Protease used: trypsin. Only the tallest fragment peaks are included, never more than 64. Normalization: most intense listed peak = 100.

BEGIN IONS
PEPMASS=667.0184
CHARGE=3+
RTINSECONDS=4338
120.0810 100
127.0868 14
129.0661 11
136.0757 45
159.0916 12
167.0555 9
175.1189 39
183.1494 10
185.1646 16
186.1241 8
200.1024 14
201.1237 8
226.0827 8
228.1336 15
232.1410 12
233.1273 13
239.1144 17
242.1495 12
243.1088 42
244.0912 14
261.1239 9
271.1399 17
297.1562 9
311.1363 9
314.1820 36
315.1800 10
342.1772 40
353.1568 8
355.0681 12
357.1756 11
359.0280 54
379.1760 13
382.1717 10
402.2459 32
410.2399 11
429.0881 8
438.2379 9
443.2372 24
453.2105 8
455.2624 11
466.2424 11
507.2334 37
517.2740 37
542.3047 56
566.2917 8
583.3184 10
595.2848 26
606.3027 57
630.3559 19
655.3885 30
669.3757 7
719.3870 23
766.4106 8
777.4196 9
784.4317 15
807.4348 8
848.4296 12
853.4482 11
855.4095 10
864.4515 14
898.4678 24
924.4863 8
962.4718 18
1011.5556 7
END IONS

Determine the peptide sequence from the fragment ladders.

At charge 3+, a precursor m/z of 667.0184 gives a neutral mass of 1998.033 Da.

y series (read from the C-terminus; start 19.018, water plus a proton):
y1 175.1189: +156.1011 = R
y2 232.1410: +57.0221 = G
y3 379.1760: +147.0350 = M(+15.99)
y4 507.2334: +128.0574 = Q
y5 606.3027: +99.0693 = V
y6 719.3870: +113.0843 = L/I
y7 848.4296: +129.0426 = E
y8 962.4718: +114.0422 = N
Spacing between the final y ion and MH+: 1036.57 = residues left unassigned

Reading from the N-terminal end, the b series starts at a proton (1.007):
b(n) 129.0661: +128.0588 = possibly Q, or A + G (order not shown)
b(n) 243.1088: +114.0427 = N
b(n) 342.1772: +99.0684 = V
b(n) 455.2624: +113.0852 = L/I
b(n) 583.3184: +128.0560 = Q
b(n) 853.4482: +270.1298 = possibly N + R (order not shown)
b(n) 924.4863: +71.0381 = A

Joining the ladders at b 924.4863 and y 962.4718: 113.09 = L/I

Sequence with mass gaps: [128.0588 Da]NVLQ[270.1298 Da]ALNELVQM(+15.99)GR. L is written for L/I.

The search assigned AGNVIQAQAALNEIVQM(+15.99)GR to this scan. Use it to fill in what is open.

128.0588 Da is AG, whose residues add up to 128.059.
270.1298 Da is AQA, whose residues add up to 270.133.
The whole peptide comes to 1998.032 Da, against 1998.033 measured.

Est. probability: 99%
Assignments: 606.3027 y5 | 542.3047 y5-CH4SO | 243.1088 b3 | 342.1772 b4 | 175.1189 y1 | 507.2334 y4 | 314.1820 a4 | 655.3885 y6-CH4SO | 443.2372 y4-CH4SO | 898.4678 y8-CH4SO | 719.3870 y6 | 962.4718 y8 | 271.1399 internal GNV | 784.4317 y7-CH4SO | 379.1760 y3 | 848.4296 y7 | 232.1410 y2 | 853.4482 b9 | 357.1756 internal LNE | 129.0661 b2 | 455.2624 b5 | 583.3184 b6 | 315.1800 y3-CH4SO | 438.2379 b5-NH3 | 566.2917 b6-NH3 | 924.4863 b10 | 226.0827 b3-NH3 | 1011.5556 y9-CH4SO